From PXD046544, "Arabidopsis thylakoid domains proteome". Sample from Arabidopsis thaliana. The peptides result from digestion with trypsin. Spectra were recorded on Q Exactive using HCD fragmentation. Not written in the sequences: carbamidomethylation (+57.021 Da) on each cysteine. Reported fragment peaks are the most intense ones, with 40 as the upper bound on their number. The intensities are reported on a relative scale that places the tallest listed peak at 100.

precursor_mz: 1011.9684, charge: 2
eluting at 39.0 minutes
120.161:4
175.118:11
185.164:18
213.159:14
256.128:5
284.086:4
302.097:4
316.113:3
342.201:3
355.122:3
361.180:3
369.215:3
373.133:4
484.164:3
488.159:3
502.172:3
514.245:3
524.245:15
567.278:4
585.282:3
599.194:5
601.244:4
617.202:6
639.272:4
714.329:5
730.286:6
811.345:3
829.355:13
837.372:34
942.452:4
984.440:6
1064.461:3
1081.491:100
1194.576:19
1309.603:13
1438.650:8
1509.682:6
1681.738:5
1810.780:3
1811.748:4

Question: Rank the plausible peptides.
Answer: IVEGDAEDLPFPTDYADR
Estimated confidence: almost certain

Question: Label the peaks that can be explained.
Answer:
m/z 175.118: y1
m/z 185.164: a2
m/z 213.159: b2
m/z 284.086: int EGD-H2O
m/z 302.097: int EGD
m/z 316.113: int DAE
m/z 342.201: b3
m/z 361.180: y3
m/z 373.133: int EGDA
m/z 514.245: b5
m/z 524.245: y4
m/z 567.278: b6-H2O
m/z 585.282: b6
m/z 639.272: y5
m/z 714.329: b7
m/z 811.345: b8-H2O
m/z 829.355: b8
m/z 837.372: y7
m/z 984.440: y8
m/z 1064.461: y9-NH3
m/z 1081.491: y9
m/z 1194.576: y10
m/z 1309.603: y11
m/z 1438.650: y12
m/z 1509.682: y13
m/z 1681.738: y15
m/z 1810.780: y16

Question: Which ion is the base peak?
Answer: m/z 1081.491 is labelled y9, which refers to the last 9 residues (PFPTDYADR), charge 1+.

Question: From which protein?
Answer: 2-methyl-6-phytyl-1,4-hydroquinone methyltransferase, chloroplastic (VTE3, Q9LY74), residues 161 to 178; the same sequence is also encoded elsewhere (other genes: 1).

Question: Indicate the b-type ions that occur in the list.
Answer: b2, b3, b5, b6, b7 and b8.